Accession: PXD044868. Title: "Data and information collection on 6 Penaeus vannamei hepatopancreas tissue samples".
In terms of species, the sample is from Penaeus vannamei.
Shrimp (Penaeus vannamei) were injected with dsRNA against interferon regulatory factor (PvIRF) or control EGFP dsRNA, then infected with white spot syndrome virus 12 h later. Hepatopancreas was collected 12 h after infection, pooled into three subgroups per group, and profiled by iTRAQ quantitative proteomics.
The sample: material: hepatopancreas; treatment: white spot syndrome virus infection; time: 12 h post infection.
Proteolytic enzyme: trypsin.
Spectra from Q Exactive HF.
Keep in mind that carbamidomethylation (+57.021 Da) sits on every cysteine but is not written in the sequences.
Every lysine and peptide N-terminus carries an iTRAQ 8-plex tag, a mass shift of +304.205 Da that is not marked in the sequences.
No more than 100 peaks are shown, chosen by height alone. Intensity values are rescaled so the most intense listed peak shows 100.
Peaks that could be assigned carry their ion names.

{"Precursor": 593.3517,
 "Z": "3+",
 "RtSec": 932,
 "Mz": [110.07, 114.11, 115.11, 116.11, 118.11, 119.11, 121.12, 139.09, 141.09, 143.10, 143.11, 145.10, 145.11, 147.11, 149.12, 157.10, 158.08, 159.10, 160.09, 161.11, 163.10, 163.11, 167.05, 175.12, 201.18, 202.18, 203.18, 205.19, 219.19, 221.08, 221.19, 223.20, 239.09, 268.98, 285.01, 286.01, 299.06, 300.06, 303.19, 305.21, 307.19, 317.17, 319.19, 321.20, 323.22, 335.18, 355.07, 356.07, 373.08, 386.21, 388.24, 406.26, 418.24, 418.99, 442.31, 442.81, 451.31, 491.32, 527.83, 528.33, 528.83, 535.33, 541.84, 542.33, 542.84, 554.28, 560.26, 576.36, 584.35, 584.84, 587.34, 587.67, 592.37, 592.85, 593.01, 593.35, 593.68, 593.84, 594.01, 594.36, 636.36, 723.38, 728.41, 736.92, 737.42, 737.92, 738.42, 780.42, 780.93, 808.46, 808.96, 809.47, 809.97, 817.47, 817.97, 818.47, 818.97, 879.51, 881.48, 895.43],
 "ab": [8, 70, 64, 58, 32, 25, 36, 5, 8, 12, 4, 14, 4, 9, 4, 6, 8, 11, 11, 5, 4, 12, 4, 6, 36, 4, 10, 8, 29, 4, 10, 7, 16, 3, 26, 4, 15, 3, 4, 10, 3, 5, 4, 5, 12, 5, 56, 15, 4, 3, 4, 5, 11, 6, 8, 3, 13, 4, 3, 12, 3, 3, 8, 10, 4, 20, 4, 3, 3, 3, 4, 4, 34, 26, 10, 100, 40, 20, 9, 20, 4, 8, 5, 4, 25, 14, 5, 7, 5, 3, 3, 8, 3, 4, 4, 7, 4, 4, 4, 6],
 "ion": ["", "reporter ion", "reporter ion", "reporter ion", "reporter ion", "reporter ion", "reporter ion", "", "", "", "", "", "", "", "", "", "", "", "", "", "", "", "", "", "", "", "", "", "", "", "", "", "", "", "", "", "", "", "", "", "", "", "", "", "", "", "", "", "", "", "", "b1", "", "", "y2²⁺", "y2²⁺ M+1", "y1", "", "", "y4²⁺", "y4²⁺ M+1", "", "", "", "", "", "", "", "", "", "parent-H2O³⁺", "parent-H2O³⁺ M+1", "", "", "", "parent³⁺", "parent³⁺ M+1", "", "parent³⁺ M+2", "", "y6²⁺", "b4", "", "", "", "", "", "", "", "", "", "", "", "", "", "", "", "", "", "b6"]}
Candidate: TTTDGDKK
Conf.: 0.90
Mods: only the fixed ones; Formula: C55[13C]21H132N19[15N]3O25; Monoisotopic mass: 1777.0350 Da; Precursor mass error: -0.9 ppm; Share of listed intensity explained: 41%; Bond coverage: 5 of 7